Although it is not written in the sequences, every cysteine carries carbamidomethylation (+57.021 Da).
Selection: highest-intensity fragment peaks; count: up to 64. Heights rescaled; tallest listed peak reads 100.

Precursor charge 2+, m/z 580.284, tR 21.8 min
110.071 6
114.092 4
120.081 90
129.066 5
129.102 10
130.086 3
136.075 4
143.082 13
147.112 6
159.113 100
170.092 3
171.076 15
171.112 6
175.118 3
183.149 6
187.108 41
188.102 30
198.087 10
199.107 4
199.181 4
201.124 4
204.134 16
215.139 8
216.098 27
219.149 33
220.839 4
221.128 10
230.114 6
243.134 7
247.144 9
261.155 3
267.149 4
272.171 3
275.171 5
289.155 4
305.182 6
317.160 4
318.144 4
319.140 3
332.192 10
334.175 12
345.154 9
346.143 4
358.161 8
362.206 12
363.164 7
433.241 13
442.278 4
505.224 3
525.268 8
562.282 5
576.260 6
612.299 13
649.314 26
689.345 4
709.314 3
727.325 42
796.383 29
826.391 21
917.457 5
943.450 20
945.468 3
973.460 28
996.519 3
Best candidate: SVFVDSYGTGK
Reliability: almost certain, 99%
Runners-up: none close
Mods: none; Chemical formula: C52H78N12O18; Monoisotopic mass: 1158.5557 Da; Intensity explained: 62%; Bonds covered: 9 of 10; Neutral mass: 1158.553 Da; Stretches of unproven order: S1-V2
Interpreted peaks:
mz,ion
120.081,immonium F
129.102,y1-H2O
130.086,y1-NH3
136.075,immonium Y
147.112,y1
159.113,a2
187.108,b2
198.087,internal GTG-H2O
204.134,y2
216.098,internal GTG
219.149,internal VF-CO
247.144,internal VF
305.182,y3
334.175,b3
362.206,y4
433.241,b4
525.268,y5
612.299,y6
709.314,y7-H2O
727.325,y7
826.391,y8
973.460,y9

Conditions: The sample was sourced from Arabidopsis thaliana. Experimental condition: material: anthers; time: flower stage 12-15; genotype: QQS overexpression (35S:QQS-Flag); extract: anti-FLAG immunoprecipitation. The digesting enzyme was trypsin. The measurements used LTQ as the mass spectrometer and HCD for fragmentation.